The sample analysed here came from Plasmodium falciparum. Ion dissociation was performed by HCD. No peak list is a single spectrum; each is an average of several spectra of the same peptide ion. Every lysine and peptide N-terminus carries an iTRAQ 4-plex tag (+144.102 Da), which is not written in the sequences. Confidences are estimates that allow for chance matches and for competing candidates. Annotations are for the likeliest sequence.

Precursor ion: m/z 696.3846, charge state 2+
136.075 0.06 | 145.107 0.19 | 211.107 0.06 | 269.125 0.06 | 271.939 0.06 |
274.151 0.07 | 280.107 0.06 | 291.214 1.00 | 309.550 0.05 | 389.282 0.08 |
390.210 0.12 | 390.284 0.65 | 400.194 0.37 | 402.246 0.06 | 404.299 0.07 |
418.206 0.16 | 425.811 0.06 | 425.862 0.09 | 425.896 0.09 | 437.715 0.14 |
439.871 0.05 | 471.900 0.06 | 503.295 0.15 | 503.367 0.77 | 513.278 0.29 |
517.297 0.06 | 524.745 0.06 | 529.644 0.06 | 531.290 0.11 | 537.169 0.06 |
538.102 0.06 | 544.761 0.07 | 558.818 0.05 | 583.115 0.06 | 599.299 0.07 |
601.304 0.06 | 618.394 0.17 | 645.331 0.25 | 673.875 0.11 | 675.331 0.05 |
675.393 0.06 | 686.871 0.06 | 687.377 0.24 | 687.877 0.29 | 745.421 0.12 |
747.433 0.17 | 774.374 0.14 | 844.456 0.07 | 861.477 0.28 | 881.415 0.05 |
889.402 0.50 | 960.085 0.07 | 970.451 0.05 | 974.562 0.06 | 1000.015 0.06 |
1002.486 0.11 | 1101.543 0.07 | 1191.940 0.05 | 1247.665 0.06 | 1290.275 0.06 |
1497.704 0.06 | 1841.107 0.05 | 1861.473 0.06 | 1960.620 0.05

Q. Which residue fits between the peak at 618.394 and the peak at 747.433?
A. The gap is 129.039, which matches glutamate (E), residue mass 129.043.

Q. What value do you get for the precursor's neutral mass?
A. The m/z less the proton mass (1.00728), all multiplied by 2, is 1390.755 Da.

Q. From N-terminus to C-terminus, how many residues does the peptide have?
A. Its length is 10 residues.

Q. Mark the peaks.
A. 291.214 (y1 +K); 390.284 (y2 +V); 503.367 (y3 +I); 618.394 (y4 +D); 747.433 (y5 +E); 861.477 (y6 +N); 974.562 (y7 +I); 274.151 (b1 +E); 418.206 (b3 +GS); 531.290 (b4 +I); 645.331 (b5 +N); 774.374 (b6 +E); 889.402 (b7 +D); 1002.486 (b8 +I); 1101.543 (b9 +V); 844.456 (y6-NH3); 400.194 (b3-H2O); 513.278 (b4-H2O); 390.210 (a3); 503.295 (a4); 687.377 (precursor-H2O++); 687.877 (precursor-NH3++); 145.107 (whole tag)

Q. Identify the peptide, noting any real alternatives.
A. EGSINEDIVK [near certain]

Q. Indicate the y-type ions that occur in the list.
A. y1, y2, y3, y4, y5, y6 and y7.

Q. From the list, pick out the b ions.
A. b1, b3, b4, b5, b6, b7, b8 and b9.

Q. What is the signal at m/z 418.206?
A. m/z 418.206 is identified as b3, representing the first 3 residues (EGS), charge 1+.